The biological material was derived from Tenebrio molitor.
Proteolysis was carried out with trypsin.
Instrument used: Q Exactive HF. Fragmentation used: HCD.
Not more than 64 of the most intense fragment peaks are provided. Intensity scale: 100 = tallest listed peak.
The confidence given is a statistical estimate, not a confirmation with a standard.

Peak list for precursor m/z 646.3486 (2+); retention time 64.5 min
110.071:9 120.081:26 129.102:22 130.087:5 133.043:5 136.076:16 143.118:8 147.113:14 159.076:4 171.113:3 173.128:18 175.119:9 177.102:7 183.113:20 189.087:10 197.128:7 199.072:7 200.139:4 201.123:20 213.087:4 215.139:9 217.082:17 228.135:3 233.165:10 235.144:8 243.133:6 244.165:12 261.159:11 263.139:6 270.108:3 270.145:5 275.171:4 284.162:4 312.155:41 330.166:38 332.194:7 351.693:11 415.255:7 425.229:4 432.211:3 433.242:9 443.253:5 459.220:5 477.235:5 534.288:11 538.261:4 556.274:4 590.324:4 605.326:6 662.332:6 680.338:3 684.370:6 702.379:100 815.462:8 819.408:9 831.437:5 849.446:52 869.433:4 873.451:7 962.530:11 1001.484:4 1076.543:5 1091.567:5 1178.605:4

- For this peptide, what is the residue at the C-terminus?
  The residue is lysine (K).

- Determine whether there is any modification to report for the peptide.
  No reportable modification.

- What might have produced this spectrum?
  LSEIFPATTGGAK
Probability: 0.99

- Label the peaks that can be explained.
  120.081 imm. F, 129.102 y1-H2O, 130.087 y1-NH3, 147.113 y1, 159.076 int. TG, 173.128 a2, 183.113 b2-H2O, 189.087 int. SE-CO, 199.072 int. SE-H2O, 200.139 y2-H2O, 201.123 b2, 215.139 int. EI-CO, 217.082 int. SE, 233.165 int. IF-CO, 243.133 int. EI, 261.159 int. IF, 270.145 int. PAT, 275.171 y3, 312.155 b3-H2O, 330.166 b3, 332.194 y4, 351.693 y8^2+, 415.255 a4, 425.229 y9^2+, 433.242 y5, 443.253 b4, 477.235 int. SEIF, 534.288 y6, 590.324 b5, 605.326 y7, 684.370 y8-H2O, 702.379 y8, 831.437 y9-H2O, 849.446 y9, 962.530 y10, 1091.567 y11, 1178.605 y12

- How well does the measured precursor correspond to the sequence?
  The calculated m/z equals 646.3483; accordingly, the error equals +0.5 ppm.

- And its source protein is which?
  Cytosolic Fe-S cluster assembly factor NUBP1 homolog (GEV33_013406, A0A8J6H7Y5), residues 250 to 262.